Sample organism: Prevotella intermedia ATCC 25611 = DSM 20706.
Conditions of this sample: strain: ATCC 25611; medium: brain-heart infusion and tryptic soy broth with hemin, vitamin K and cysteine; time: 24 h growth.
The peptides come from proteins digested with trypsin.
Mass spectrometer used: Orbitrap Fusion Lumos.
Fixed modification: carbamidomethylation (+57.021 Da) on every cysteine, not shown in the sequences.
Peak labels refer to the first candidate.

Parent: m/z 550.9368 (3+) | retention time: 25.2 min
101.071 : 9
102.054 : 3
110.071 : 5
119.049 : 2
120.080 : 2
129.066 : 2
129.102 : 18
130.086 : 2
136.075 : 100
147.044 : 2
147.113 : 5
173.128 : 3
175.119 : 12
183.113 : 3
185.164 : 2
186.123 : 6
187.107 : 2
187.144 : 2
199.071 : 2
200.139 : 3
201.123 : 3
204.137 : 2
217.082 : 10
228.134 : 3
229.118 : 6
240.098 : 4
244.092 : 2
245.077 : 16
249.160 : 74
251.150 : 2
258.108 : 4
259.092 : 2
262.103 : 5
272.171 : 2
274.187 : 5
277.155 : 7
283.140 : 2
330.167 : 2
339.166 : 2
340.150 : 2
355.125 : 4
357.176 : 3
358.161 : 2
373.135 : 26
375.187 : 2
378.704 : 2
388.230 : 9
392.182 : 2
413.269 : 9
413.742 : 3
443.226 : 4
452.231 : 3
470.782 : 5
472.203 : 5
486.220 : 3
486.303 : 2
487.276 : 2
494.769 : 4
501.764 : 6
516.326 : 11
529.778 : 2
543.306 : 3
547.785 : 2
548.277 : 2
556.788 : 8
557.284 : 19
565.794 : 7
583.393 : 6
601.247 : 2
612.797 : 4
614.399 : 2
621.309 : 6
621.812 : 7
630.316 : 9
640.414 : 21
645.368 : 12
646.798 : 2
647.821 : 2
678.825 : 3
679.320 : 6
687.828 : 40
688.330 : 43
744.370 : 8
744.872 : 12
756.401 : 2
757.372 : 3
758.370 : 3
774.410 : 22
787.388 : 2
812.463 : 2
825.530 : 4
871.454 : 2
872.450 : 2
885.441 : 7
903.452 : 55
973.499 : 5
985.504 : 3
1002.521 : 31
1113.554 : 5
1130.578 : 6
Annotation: y_1 175.119, y_2 274.187, y_3 388.230, y_4 516.326, y_5 645.368, y_6 774.410, y_7 903.452, y_7++ 452.231, y_8 1002.521, y_8++ 501.764, y_9 1130.578, y_9++ 565.794, y_10++ 630.316, y_11++ 687.828, y_12++ 744.370, b_2 277.155, b_3 392.182, y_6-H2O 756.401, y_6-H2O++ 378.704, y_7-H2O 885.441, y_7-H2O++ 443.226, y_8-NH3 985.504, y_9-NH3 1113.554, y_9-H2O++ 556.788, y_9-NH3++ 557.284, y_10-H2O++ 621.309, y_11-H2O++ 678.825, y_11-NH3++ 679.320, a_2 249.160, internal QV-CO 200.139, internal ID-CO 201.123, internal DE-CO 217.082, internal QV 228.134, internal ID 229.118, internal EQ-H2O 240.098, internal DE 245.077, internal EQ 258.108, internal EE 259.092, internal EQV-H2O 339.166, internal IDE-H2O 340.150, internal DEQ-H2O 355.125, internal EQV 357.176, internal IDE 358.161, internal DEQ 373.135, internal DEQV 472.203, internal IDEQ 486.220, imm Q 101.071, imm E 102.054, imm Y 136.075, y_10-H2O++ isotope 621.812, y_11++ isotope 688.330, y_12++ isotope 744.872
Shortlist:
  YIDEQVEEEKNVR - 99%
Formula: C70H111N19O27; Calculated mass: 1649.7897 Da; Matched intensity: 80%; Bond coverage: 12 of 12; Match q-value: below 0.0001; Precursor neutral mass: 1649.789 Da; Stretches of unproven order: none